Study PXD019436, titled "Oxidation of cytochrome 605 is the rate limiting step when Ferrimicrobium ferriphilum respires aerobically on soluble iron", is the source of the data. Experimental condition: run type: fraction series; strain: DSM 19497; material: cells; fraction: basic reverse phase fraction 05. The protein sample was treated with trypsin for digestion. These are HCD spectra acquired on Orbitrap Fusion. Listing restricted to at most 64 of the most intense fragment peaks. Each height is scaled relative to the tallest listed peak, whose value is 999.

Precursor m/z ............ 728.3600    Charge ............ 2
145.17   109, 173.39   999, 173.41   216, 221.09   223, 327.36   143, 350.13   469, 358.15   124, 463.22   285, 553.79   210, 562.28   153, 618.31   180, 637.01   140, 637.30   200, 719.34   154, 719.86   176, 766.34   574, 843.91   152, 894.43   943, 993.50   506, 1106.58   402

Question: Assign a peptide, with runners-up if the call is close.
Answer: GYELVKEEFADR
Match probability: 99%

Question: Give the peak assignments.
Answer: 221.09 (b2+); 350.13 (b3+); 463.22 (b4+); 553.79 (y9++); 562.28 (b5+); 618.31 (y10++); 637.30 (y5+); 766.34 (y6+); 894.43 (y7+); 993.50 (y8+); 1106.58 (y9+)

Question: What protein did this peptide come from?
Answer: Isocitrate dehydrogenase [NADP] (icd2, A0A0D8FUQ2), residues 229 to 240.